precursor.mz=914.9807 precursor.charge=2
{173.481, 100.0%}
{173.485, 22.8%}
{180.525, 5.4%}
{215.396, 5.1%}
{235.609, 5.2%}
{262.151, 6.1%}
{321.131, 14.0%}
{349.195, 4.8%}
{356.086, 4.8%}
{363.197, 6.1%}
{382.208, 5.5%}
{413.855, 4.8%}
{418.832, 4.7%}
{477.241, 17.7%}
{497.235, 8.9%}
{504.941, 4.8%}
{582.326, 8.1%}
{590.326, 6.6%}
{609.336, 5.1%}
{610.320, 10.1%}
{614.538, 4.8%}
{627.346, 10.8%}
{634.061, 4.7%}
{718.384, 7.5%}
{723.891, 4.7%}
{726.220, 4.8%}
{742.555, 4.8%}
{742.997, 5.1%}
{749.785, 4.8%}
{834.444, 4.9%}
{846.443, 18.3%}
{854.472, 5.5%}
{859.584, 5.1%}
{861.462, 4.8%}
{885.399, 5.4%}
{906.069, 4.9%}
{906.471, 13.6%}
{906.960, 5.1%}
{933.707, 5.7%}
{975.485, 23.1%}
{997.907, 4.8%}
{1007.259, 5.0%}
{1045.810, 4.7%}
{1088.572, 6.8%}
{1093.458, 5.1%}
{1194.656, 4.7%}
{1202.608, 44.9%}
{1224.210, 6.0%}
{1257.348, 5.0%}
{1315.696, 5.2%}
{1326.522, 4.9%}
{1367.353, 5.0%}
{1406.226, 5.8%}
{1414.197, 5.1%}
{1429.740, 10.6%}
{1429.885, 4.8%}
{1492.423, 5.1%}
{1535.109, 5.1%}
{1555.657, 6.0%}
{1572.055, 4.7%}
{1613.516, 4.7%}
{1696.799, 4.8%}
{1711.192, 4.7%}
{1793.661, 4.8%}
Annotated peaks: 262.151 [y2 +SR]; 363.197 [y3 +T]; 477.241 [y4 +N]; 590.326 [y5 +I]; 718.384 [y6 +Q]; 846.443 [y7 +Q]; 975.485 [y8 +E]; 1088.572 [y9 +I]; 1202.608 [y10 +N]; 1315.696 [y11 +I]; 1429.740 [y12 +N]; 627.346 [b6]; 854.472 [b8 +NI]; 382.208 [b4-H2O]; 497.235 [b5-NH3]; 609.336 [b6-H2O]; 610.320 [b6-NH3]; 906.471 [precursor-NH3 2+]
What it could be:
- LGTQNINIEQQINTSR (confidence 99%)
Formula: C75H129N25O28 | Precursor error: +1.6 ppm | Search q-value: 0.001 | Protein match: Phosphoglycerate dehydrogenase (CHLRE_07g344400v5, A0A2K3DKV5) | Residues: 435-450 | Organism: Chlamydomonas reinhardtii | Cleavage: one end was not made by the enzyme | Residues the ladder does not order: L1-Q4, S15-R16

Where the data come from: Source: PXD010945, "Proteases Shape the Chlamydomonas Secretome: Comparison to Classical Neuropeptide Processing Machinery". The analysed material came from Chlamydomonas reinhardtii. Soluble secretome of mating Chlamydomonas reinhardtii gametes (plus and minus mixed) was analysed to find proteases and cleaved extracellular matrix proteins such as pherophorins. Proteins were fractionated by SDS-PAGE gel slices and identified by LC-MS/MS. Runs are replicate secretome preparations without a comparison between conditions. Sample details: material: soluble secretome of mating gametes; extract: SDS-PAGE gel slice, tryptic digest. The protease used was trypsin. Fragmentation by HCD; spectra measured on Orbitrap Fusion.